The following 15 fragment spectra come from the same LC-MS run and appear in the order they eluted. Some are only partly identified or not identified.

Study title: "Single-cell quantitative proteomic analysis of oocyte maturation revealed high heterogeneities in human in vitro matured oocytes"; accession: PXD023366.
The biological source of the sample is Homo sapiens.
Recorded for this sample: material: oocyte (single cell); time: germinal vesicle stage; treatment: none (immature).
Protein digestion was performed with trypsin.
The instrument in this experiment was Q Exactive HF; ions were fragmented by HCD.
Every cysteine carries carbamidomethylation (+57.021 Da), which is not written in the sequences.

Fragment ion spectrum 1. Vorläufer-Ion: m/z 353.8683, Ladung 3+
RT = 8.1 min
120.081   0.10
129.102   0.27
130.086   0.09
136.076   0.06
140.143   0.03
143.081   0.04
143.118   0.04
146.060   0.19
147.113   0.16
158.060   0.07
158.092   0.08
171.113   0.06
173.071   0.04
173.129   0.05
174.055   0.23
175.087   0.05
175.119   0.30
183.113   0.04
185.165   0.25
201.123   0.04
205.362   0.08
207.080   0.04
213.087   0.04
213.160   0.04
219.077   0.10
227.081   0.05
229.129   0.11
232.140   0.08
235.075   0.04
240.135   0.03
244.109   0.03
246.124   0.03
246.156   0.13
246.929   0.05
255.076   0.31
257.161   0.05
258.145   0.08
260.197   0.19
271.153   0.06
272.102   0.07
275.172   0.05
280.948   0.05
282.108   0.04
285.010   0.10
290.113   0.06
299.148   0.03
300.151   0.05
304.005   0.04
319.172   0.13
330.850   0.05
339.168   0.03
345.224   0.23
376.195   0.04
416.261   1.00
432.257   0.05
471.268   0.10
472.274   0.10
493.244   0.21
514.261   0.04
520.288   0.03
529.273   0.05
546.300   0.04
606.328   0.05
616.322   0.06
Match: KSGQLNLSGR
Match probability: 0.90
Protein match: Leucine-rich repeat-containing protein 40 (LRRC40, Q9H9A6) | Protein's organism: Homo sapiens
Peaks accounted for:
- y1, 175.12
- y3, 319.17
- y1-NH3, 158.09
- y2, 232.14
- y5-NH3, 529.27
- y4, 432.26
- y5, 546.30

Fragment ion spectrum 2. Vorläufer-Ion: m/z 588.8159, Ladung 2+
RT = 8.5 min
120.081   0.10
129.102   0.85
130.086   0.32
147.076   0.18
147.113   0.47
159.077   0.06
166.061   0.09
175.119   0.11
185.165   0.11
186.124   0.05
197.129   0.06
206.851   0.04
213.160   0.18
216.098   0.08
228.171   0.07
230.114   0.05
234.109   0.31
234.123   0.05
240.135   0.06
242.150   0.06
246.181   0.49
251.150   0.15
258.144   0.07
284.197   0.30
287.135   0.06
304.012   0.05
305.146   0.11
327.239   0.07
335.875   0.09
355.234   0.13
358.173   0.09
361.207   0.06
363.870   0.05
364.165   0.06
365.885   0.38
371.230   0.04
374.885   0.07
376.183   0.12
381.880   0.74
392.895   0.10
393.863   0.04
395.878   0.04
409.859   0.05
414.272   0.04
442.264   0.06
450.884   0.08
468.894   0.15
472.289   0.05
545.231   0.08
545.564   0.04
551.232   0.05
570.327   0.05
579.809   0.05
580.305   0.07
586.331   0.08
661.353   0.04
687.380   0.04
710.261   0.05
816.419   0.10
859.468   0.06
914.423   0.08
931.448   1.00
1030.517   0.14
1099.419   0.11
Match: RTTINTEDVK
Match probability: 0.99
Protein match: Centromere protein S (CENPS, Q8N2Z9) | Protein's organism: Homo sapiens
Peaks accounted for:
- b8, 931.45
- y1-H2O, 129.10
- y2, 246.18
- y1, 147.11
- y1-NH3, 130.09
- b9, 1030.52
- b7, 816.42
- b8-NH3, 914.42
- b5, 586.33
- y2-H2O, 228.17
- parent-NH3++, 580.31
- y3, 361.21
- parent-H2O++, 579.81
- b4, 472.29
- b6, 687.38

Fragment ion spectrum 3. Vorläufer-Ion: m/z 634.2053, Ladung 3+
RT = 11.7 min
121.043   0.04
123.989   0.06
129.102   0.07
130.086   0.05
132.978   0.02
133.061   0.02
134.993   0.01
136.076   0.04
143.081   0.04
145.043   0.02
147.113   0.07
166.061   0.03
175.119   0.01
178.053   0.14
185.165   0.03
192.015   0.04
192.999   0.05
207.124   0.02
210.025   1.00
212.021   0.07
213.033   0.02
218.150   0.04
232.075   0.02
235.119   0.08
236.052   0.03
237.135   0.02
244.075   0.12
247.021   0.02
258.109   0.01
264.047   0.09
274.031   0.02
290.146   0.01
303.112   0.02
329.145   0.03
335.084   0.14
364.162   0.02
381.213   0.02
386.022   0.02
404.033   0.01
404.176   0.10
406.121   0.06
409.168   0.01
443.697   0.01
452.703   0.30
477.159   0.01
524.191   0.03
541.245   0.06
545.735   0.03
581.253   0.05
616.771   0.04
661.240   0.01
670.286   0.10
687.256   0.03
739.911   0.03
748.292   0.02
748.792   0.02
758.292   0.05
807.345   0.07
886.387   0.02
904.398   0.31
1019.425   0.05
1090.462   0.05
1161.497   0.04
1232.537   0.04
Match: no reliable match

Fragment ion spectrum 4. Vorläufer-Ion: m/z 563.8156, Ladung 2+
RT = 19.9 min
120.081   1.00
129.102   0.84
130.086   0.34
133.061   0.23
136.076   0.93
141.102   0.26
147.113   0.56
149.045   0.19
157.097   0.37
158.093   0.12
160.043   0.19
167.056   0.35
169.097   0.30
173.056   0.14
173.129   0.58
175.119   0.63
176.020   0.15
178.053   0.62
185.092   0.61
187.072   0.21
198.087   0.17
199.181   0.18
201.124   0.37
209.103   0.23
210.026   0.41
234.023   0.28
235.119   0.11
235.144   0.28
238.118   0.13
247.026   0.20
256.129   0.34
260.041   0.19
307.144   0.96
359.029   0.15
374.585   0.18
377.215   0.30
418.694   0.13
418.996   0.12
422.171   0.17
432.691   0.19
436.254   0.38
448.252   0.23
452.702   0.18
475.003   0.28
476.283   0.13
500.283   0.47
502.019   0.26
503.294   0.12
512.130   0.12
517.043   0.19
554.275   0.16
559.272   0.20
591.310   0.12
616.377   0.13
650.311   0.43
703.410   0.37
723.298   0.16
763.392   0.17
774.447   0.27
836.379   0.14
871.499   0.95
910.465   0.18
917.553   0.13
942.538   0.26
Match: SPAPASLSLQR
Match probability: 0.99
Protein match: Astacin-like metalloendopeptidase (ASTL, Q6HA08) | Protein's organism: Homo sapiens
Peaks accounted for:
- y8, 871.50
- y1, 175.12
- b2, 185.09
- y8++, 436.25
- y6, 703.41
- a2, 157.10
- b3, 256.13
- y7, 774.45
- y9, 942.54
- y5, 616.38
- b3-H2O, 238.12
- y4, 503.29
- y1-NH3, 158.09

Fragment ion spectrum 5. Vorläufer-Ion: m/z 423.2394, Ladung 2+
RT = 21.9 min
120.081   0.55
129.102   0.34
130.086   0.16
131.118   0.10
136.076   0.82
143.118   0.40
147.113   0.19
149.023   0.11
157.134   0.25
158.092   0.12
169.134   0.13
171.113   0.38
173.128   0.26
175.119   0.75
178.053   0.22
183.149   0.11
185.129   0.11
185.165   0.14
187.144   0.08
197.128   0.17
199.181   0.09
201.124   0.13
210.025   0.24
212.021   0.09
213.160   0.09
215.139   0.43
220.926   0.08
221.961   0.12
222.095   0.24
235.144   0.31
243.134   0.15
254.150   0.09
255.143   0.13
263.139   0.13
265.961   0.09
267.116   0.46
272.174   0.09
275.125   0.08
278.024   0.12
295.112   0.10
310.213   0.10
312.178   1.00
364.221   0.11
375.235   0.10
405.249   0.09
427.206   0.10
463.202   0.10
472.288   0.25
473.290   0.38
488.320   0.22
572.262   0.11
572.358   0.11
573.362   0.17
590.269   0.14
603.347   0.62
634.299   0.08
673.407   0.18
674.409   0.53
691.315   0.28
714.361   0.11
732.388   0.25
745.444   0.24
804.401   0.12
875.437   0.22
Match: LEDILSR
Match probability: 0.90
Other contenders: IEDLISR (0.05)
The sequence fits with Ile and with Leu.
Peaks accounted for under the best match:
- y1, 175.12
- y5, 603.35
- a2, 215.14
- y6, 732.39
- y4, 488.32
- b2, 243.13
- y1-NH3, 158.09
- y3, 375.24

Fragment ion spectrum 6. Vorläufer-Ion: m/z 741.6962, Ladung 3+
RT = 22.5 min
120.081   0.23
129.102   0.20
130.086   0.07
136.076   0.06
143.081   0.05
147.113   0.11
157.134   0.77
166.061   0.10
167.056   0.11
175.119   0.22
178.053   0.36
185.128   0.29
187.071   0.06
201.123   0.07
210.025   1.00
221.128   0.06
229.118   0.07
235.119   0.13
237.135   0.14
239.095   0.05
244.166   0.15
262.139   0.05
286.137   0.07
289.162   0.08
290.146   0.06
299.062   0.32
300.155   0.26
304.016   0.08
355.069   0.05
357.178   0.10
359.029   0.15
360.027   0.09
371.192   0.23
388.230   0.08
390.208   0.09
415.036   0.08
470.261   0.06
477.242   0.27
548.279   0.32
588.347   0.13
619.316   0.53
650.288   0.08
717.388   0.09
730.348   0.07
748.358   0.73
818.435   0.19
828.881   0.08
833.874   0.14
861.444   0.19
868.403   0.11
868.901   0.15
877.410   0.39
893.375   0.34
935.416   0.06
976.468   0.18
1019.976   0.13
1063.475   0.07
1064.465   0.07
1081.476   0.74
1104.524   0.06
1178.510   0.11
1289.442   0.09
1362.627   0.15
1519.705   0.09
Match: AIDAVPHGTQEQDIEAASSQR
Match probability: 0.99
Protein match: Protein PAT1 homolog 2 (PATL2, C9JE40) | Protein's organism: Homo sapiens
Peaks accounted for:
- a2, 157.13
- y7, 748.36
- y6, 619.32
- y16++, 877.41
- y5, 548.28
- b2, 185.13
- y4, 477.24
- b3, 300.16
- b4, 371.19
- y1, 175.12
- y8, 861.44
- y9, 976.47
- b13, 1362.63
- y16-NH3++, 868.90
- int(PH), 235.12
- y19++, 1019.98
- y16-H2O++, 868.40
- int(QDI), 357.18
- y3, 390.21
- y14, 1519.71
- int(PHGTQE), 650.29
- y15++, 828.88
- int(ID-CO), 201.12
- int(ID), 229.12
- y7-H2O, 730.35
- int(DAV), 286.14
- int(DA), 187.07
- y10, 1104.52
- b5, 470.26
- int(AA), 143.08

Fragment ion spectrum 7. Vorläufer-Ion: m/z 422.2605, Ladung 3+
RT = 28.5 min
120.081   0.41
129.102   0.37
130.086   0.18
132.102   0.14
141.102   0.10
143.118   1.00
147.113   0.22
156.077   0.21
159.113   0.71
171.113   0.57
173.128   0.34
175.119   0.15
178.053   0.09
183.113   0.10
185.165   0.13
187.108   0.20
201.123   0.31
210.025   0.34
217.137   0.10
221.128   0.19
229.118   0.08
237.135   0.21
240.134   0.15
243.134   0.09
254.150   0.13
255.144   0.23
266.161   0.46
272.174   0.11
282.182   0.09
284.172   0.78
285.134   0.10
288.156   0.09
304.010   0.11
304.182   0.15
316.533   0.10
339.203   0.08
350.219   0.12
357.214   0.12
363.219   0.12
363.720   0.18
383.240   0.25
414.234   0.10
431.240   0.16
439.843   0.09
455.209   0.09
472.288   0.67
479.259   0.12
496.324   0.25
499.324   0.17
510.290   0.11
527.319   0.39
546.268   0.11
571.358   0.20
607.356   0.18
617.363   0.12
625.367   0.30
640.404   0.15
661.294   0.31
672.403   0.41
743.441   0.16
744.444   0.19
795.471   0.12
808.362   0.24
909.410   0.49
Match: KLDIGLELVHK
Match probability: 0.99
Protein match: Tudor and KH domain-containing protein (TDRKH, Q9Y2W6) | Protein's organism: Homo sapiens
Peaks accounted for:
- y2, 284.17
- y2-H2O, 266.16
- b5, 527.32
- y1-H2O, 129.10
- y5, 625.37
- y4, 496.32
- y3, 383.24
- y1, 147.11
- y5-H2O, 607.36
- y1-NH3, 130.09
- a5, 499.32
- b6, 640.40
- y5-H2O++, 304.18
- b3, 357.21
- int(LVH), 350.22
- int(ELVH), 479.26
- y7, 795.47
- b5-NH3, 510.29
- b3-H2O, 339.20
Probably co-isolated: VATVSLPR (2+, m/z 421.76): b2 171.11, y1 175.12, y2 272.17, y4 472.29, y5 571.36, y6 672.40, y7 743.44

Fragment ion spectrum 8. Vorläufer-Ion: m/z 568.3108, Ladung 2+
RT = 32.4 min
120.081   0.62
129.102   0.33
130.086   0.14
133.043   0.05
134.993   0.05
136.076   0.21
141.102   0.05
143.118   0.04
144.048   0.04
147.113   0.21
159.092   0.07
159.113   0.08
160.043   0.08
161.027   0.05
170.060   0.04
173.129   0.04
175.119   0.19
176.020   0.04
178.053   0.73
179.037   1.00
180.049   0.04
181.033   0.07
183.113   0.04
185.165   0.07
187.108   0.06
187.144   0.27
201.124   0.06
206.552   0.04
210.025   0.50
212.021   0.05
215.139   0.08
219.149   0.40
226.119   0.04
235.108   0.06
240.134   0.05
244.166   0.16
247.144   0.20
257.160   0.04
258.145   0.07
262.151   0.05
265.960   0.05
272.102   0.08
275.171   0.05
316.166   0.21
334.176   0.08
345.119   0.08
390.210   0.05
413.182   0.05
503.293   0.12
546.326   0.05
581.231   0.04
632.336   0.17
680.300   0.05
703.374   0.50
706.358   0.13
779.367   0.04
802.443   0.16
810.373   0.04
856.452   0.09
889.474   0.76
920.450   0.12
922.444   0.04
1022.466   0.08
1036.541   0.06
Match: VFSVAELQSR
Match probability: 0.99
Protein match: Trafficking protein particle complex subunit 5 (TRAPPC5, Q8IUR0) | Protein's organism: Homo sapiens
Peaks accounted for:
- y8, 889.47
- immonium F, 120.08
- y6, 703.37
- a2, 219.15
- b3-H2O, 316.17
- b2, 247.14
- y1, 175.12
- y5, 632.34
- y7, 802.44
- y4, 503.29
- b8-H2O, 856.45
- b3, 334.18
- int(SVA), 258.15
- y9, 1036.54
- y3, 390.21
- int(SVA-H2O), 240.13
- y2, 262.15

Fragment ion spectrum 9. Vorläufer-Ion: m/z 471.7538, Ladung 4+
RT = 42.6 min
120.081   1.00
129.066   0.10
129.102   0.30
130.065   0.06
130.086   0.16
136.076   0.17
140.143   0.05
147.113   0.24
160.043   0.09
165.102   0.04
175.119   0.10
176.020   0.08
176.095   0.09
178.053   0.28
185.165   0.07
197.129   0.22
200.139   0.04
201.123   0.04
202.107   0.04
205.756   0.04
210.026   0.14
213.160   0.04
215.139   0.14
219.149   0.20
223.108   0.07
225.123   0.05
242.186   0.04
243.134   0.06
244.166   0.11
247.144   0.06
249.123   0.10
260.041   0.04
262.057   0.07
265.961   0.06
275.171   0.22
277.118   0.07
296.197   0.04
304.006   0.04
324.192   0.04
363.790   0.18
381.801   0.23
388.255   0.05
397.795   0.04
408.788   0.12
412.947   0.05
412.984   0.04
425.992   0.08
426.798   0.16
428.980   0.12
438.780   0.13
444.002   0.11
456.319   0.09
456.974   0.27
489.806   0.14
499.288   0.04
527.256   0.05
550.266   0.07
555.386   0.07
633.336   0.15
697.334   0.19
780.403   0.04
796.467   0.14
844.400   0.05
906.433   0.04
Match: KLTLVFEFCDQDLKK
Match probability: 0.90
Protein match: Cyclin-dependent kinase 5 (CDK5, Q00535) | Protein's organism: Homo sapiens
Peaks accounted for:
- immonium F, 120.08
- y1-H2O, 129.10
- y1, 147.11
- y1-NH3, 130.09
- b4, 456.32
- b5, 555.39
- y8++, 527.26
- y7, 906.43
- b2, 242.19

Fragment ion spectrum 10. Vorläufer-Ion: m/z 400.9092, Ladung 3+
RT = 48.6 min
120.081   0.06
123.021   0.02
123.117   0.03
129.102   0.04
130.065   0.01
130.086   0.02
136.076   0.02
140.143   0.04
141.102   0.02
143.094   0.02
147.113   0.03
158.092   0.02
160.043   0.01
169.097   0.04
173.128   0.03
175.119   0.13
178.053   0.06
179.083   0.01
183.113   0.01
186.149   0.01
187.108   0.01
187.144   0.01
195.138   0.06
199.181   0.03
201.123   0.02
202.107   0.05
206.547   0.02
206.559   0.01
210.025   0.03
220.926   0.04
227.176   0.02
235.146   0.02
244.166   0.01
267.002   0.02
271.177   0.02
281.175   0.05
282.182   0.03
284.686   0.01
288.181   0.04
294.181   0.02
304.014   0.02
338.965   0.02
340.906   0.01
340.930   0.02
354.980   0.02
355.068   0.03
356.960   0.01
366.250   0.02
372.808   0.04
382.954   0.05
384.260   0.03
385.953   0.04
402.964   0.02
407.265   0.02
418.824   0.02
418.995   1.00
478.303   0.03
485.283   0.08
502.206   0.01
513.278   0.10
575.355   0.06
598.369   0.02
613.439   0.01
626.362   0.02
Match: DRAGLLPALFK
Match probability: 0.90
Protein match: Growth/differentiation factor 9 (GDF9, O60383) | Protein's organism: Homo sapiens
Peaks accounted for:
- b5, 513.28
- a5, 485.28
- immonium F, 120.08
- y5, 575.36
- y5++, 288.18
- y1-H2O, 129.10
- y1, 147.11
- y4, 478.30
- y2, 294.18
- y1-NH3, 130.09
- a6, 598.37
- b6, 626.36
- y3, 407.27

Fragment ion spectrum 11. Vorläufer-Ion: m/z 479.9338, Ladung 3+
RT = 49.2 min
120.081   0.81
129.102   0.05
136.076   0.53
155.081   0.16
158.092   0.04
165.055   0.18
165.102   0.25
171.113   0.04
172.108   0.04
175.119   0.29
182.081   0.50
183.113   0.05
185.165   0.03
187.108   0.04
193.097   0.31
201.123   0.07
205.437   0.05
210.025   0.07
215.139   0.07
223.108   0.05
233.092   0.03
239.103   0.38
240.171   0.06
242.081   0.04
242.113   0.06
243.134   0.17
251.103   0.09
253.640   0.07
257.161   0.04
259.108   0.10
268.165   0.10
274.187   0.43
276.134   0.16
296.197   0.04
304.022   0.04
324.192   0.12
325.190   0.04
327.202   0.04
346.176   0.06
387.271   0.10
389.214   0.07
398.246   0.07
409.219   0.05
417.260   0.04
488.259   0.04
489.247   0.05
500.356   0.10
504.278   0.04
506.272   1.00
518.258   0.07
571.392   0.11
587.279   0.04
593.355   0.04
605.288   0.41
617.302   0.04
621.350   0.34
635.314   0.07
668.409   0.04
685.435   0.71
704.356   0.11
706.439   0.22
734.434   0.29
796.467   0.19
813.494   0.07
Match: RFLFGLVSEDVR
Match probability: 0.99
Protein match: NACHT, LRR and PYD domains-containing protein 5 (NLRP5, P59047) | Protein's organism: Homo sapiens
Peaks accounted for:
- immonium F, 120.08
- y2, 274.19
- y5, 605.29
- b5, 621.35
- y1, 175.12
- b6, 734.43
- a6, 706.44
- y6, 704.36
- y4, 518.26
- y3, 389.21
- y1-NH3, 158.09
- b3, 417.26
- y2-NH3, 257.16
- y5-H2O, 587.28
- a5, 593.36
Probably co-isolated: FQNALLVR (2+, m/z 480.79): b2 276.13, y3 387.27, y4 500.36, y5 571.39, y6 685.44, y7 813.49

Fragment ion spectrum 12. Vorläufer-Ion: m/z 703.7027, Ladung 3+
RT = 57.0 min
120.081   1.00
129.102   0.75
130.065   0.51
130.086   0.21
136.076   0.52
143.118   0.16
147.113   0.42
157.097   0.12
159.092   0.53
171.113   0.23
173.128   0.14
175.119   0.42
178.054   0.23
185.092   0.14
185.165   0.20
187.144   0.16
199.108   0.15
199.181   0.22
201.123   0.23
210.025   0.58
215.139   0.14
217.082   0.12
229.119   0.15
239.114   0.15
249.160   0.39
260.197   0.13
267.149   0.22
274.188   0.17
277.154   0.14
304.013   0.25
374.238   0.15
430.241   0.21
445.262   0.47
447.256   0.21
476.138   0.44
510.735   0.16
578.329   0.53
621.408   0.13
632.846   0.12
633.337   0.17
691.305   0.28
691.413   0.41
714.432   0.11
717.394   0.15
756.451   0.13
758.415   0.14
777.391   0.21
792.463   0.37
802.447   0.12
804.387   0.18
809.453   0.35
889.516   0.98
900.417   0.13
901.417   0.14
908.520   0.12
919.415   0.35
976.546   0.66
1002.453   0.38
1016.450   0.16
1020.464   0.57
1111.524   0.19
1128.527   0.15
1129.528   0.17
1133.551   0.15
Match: KFNGEDIDTISPTLGFNIK
Match probability: 0.99
Protein match: ADP-ribosylation factor-like protein 2 (ARL2, P36404) | Protein's organism: Homo sapiens
Peaks accounted for:
- immonium F, 120.08
- y8, 889.52
- y1-H2O, 129.10
- y9, 976.55
- b9, 1020.46
- y5, 578.33
- y8++, 445.26
- y1, 147.11
- y6, 691.41
- b9-H2O, 1002.45
- y7, 792.46
- b8, 919.42
- b6, 691.31
- int(IS), 201.12
- int(LG), 171.11
- y1-NH3, 130.09
- b7, 804.39
- int(LG-CO), 143.12
- int(TI-CO), 187.14
- b9++, 510.74
- int(DI), 229.12
- b10, 1133.55
- int(PT), 199.11
- y3, 374.24
- int(TI), 215.14
- int(IS-CO), 173.13
- int(SP), 185.09
- y2, 260.20
- int(DT), 217.08
- int(SP-CO), 157.10

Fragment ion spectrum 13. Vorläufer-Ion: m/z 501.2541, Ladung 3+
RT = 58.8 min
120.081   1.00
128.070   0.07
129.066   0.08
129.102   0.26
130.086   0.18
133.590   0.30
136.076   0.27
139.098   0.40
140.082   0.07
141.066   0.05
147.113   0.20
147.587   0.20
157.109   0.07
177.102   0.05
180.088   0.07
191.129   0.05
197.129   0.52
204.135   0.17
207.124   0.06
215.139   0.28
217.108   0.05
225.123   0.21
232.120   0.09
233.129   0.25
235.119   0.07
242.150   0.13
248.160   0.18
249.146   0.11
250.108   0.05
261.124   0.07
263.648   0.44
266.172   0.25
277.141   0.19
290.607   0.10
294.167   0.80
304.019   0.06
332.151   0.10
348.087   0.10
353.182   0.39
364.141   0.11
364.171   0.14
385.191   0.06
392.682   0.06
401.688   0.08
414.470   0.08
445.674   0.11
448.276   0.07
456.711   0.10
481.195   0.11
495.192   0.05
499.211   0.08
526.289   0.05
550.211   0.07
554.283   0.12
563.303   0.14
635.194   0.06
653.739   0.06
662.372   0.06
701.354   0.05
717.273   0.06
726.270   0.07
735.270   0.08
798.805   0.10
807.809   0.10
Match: unknown

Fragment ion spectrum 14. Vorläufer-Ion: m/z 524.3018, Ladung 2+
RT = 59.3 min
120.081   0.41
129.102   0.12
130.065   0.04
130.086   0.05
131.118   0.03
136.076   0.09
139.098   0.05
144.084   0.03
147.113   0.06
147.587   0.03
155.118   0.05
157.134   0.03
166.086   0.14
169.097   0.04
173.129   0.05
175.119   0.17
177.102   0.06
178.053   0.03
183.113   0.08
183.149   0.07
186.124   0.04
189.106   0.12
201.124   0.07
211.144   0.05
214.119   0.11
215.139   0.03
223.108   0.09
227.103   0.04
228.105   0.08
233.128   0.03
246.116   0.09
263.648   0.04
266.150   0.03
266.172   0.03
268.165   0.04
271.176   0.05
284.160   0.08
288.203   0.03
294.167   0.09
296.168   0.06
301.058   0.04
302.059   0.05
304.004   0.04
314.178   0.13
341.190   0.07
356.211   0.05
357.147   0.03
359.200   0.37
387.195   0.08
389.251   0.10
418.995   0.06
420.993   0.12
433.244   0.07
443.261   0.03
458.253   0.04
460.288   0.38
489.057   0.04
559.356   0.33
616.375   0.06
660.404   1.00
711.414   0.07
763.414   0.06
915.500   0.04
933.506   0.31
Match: KGVSWTTIR
Match probability: 0.90
Protein match: Dynein axonemal heavy chain 5 (DNAH5, Q8TE73) | Protein's organism: Homo sapiens
Peaks accounted for:
- y1, 175.12
- y3, 389.25
- y6, 763.41
- y2-NH3, 271.18
- b2, 186.12
- b2-NH3, 169.10
- b3-NH3, 268.17
- y2, 288.20

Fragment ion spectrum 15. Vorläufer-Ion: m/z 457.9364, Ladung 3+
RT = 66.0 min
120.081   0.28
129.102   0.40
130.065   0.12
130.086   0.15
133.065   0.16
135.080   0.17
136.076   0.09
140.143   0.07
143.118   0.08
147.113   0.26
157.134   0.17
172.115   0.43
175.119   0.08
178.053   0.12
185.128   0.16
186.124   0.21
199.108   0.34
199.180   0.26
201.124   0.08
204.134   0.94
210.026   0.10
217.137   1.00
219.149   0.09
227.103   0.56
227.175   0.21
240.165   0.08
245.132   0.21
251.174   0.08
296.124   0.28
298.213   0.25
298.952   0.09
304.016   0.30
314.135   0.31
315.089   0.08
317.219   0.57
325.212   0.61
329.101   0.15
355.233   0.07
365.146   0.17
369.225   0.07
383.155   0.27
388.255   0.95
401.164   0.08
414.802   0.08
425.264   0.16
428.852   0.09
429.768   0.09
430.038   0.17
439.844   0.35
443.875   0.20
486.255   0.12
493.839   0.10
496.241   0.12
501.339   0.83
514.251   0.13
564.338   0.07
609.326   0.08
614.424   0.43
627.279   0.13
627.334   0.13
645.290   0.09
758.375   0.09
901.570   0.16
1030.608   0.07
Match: MLPESSLLIALGK
Match probability: 0.99
Protein match: NACHT, LRR and PYD domains-containing protein 9 (NLRP9, Q7RTR0) | Protein's organism: Homo sapiens
Peaks accounted for:
- a2, 217.14
- y4, 388.26
- y2, 204.13
- y5, 501.34
- y3, 317.22
- int(PE), 227.10
- y6, 614.42
- y1-H2O, 129.10
- int(PE-CO), 199.11
- int(PES), 314.14
- int(PES-H2O), 296.12
- y1, 147.11
- int(LL-CO), 199.18
- int(LIA), 298.21
- b2, 245.13
- y2-H2O, 186.12
- int(LL), 227.18
- int(IA-CO), 157.13
- y9, 901.57
- int(IA), 185.13
- y1-NH3, 130.09
- int(PESSL), 514.25
- b6-H2O, 627.28
- int(PESSLL), 627.33
- b7, 758.38
- b6, 645.29
- int(PESS), 401.16
- y5++, 251.17
- int(SL), 201.12
- y11++, 564.34
- y10, 1030.61
- int(IALG), 355.23